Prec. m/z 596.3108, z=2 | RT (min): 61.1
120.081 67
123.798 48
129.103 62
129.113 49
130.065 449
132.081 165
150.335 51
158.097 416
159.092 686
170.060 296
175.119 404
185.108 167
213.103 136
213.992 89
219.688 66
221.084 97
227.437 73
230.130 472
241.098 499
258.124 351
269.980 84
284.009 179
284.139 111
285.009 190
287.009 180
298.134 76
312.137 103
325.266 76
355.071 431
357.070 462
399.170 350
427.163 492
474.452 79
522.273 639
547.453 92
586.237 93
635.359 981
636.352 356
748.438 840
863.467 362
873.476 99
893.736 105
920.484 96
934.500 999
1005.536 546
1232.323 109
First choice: WAADIIFAER (0.99)
Modified residues: none
Calculated mass: 1190.6084 Da
Backbone bonds with an ion: 7 of 9
Measured neutral mass: 1190.607 Da
Ion assignments: y1 = 175.12 | y4 = 522.27 | y5 = 635.36 | y6 = 748.44 | y7 = 863.47 | y8 = 934.50 | y9 = 1005.54 | b2 = 258.12 | a2 = 230.13 | immonium F = 120.08 | immonium R = 129.11 | immonium W = 159.09

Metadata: The material is from Homo sapiens. Tandem mass spectra were obtained by HCD.